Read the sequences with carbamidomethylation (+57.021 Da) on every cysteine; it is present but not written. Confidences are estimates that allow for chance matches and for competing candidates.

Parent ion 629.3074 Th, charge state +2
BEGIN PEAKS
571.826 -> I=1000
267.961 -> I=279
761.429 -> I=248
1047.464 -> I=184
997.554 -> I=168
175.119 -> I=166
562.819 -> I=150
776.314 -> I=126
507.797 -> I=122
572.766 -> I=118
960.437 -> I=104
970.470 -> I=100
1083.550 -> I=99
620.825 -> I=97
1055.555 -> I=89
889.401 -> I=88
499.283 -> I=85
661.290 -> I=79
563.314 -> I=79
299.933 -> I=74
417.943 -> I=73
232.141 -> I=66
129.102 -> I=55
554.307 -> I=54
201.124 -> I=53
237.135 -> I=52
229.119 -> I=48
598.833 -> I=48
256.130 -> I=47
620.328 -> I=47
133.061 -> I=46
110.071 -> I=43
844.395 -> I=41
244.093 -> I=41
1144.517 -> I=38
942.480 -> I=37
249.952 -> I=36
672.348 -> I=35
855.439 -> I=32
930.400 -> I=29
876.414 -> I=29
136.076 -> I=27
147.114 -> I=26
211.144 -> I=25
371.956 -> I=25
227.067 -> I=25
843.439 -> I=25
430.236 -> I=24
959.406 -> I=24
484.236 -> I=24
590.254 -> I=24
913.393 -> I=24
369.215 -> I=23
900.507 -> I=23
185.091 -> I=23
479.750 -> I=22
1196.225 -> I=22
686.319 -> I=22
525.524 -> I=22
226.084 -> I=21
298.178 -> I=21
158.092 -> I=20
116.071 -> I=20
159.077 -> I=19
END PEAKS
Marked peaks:
ion	m/z
y10	1047.464
y1	175.119
y7	776.314
y11^2	572.766
y9	960.437
y8	889.401
y6	661.290
y2	232.141
PSA internal	256.130
y11	1144.517
b2	211.144
y5	590.254
b4	369.215
b3	298.178
y1-NH3	158.092
Interpretation: LPSALDANEDGR, very strong, 99%
Chemical formula: C51H84N16O21 | Monoisotopic mass: 1256.5997 Da | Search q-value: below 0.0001 | Protein match: Dynein heavy chain, cytoplasmic (TGME49_294550, S8FCG7) | Protein positions: 2633-2644 | Protein's organism: Toxoplasma gondii | Observed mass: 1256.600 Da | Residues whose order the peaks leave open: N8-D10

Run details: The sample was taken from Toxoplasma gondii ME49. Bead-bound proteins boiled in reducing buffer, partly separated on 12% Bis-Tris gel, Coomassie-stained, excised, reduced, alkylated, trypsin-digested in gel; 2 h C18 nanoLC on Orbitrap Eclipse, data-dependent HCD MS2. Conditions of this sample: strain: ME49; extract: in-gel tryptic digest. Digestion of the proteins employed trypsin. Instrument | Orbitrap Eclipse.